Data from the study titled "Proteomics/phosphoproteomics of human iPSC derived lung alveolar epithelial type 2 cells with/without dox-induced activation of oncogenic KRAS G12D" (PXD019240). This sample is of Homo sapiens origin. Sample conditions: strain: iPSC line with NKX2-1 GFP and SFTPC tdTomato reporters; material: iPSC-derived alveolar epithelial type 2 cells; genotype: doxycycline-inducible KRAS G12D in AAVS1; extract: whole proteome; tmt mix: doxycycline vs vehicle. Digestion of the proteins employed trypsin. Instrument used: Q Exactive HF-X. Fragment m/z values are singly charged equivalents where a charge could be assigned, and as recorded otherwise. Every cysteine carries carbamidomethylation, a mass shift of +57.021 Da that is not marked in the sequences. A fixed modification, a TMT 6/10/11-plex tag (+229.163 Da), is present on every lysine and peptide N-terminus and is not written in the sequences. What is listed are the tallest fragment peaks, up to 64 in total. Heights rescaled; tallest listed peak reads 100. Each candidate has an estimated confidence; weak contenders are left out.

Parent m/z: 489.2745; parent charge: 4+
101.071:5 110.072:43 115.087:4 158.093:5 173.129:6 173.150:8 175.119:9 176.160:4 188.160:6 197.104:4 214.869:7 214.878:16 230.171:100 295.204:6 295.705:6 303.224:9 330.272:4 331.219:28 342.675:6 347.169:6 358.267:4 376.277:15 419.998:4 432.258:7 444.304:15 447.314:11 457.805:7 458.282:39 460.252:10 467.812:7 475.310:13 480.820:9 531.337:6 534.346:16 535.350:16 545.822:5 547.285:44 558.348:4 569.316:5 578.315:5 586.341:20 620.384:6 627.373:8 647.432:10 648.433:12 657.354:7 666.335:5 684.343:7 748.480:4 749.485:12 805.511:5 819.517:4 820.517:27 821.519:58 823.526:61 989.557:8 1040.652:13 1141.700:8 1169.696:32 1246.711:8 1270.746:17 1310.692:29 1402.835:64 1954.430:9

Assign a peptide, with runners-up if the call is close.
IDQPKETHSIGRD
Probability correct: 0.99

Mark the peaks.
101.071 immonium Q | 110.072 immonium H | 230.171 intact tag | 342.675 y6^2 | 347.169 y3 | 458.282 b2 | 460.252 y4 | 547.285 y5 | 558.348 a3 | 569.316 b3-NH3 | 586.341 b3 | 666.335 y6-H2O | 684.343 y6 | 1040.652 b5 | 1141.700 a6 | 1169.696 b6 | 1270.746 b7

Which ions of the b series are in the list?
b2, b3, b5, b6 and b7.

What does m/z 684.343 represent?
m/z 684.343 represents y6, namely the last 6 residues (HSIGRD), charge 1+.